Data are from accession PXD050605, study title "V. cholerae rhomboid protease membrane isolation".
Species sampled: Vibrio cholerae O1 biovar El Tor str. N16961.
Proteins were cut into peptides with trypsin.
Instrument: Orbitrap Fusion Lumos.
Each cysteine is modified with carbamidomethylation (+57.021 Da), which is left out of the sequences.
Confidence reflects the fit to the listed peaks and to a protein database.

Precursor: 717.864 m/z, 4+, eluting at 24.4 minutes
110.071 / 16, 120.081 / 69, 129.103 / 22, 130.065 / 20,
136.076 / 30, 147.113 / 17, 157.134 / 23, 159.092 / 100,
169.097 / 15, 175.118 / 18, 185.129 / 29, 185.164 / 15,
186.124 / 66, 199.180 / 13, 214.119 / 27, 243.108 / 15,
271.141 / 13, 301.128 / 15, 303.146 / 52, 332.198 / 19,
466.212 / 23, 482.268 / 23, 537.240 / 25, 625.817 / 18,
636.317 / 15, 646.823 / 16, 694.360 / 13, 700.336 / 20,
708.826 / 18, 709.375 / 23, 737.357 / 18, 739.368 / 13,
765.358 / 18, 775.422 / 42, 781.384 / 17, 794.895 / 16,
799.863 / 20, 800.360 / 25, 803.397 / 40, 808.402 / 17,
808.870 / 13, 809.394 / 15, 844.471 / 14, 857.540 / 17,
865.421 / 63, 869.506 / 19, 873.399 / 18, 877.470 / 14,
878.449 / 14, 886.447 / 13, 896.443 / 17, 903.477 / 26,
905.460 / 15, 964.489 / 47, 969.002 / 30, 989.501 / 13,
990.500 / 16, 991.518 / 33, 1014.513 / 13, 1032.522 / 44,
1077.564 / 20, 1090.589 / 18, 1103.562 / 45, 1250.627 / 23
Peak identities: 303.146 y2, 466.212 y3, 537.240 y4, 636.317 y5, 737.357 y6, 808.402 y7, 865.421 y8, 964.489 y9, 1077.564 y10, 694.360 b7, 781.384 b8, 878.449 b9, 991.518 b10, 1090.589 b11, 646.823 b13(2+), 739.368 b15(2+), 803.397 b16(2+), 896.443 b17(2+), 794.895 b16-NH3(2+), 243.108 int. NQ, 301.128 int. YH, 110.071 immonium H, 120.081 immonium F, 136.076 immonium Y, 159.092 immonium W
Assignment: LGSDIAHSPIVDSANQWLVGATVAYHF [0.99]
PTMs: none
Calculated monoisotopic mass: 2867.4242 Da
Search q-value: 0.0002
Precursor neutral mass: 2867.427 Da
Stretches of unproven order: L1-H7, D12-S13, A14-N15, H26-F27
Probably mixed in: LAFAEQGIEELSK, 2+, precursor 717.88. Ions: 147.113 y1, 185.129 b2, 332.198 b3, 775.422 y7, 903.477 y8, 1032.522 y9, 1103.562 y10, 1250.627 y11